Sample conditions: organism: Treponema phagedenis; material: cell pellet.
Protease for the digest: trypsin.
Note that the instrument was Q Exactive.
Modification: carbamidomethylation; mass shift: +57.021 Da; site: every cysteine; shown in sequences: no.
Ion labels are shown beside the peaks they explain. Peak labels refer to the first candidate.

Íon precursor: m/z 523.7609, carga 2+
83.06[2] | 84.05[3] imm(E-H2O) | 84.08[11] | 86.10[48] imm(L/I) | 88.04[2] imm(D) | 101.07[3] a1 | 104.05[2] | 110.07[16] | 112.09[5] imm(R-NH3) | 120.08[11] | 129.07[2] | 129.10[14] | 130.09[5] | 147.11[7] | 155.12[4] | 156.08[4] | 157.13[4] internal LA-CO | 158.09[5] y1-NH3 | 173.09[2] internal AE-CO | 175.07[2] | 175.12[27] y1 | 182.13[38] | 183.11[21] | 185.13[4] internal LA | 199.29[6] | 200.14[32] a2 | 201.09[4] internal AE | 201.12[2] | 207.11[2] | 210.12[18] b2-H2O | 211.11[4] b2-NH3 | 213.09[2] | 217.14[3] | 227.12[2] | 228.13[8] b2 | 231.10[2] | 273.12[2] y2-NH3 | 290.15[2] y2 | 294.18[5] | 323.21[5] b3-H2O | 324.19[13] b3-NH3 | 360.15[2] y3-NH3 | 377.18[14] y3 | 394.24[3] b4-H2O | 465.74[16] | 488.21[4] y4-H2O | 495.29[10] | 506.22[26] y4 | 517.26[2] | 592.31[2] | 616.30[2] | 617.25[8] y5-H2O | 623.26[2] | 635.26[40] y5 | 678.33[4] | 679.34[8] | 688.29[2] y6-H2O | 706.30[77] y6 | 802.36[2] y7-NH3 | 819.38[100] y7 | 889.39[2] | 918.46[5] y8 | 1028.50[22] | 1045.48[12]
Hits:
1) QVLAEESDR (confidence 99%)
Modifications: none
Molecular formula: C42H71N13O18
Precursor error: +3.1 ppm
Share of listed intensity explained: 66%
Protein: Uncharacterized protein (FUT82_16415, A0A0B7GZK3)
Residues: 76-84
Residues whose order the peaks leave open: none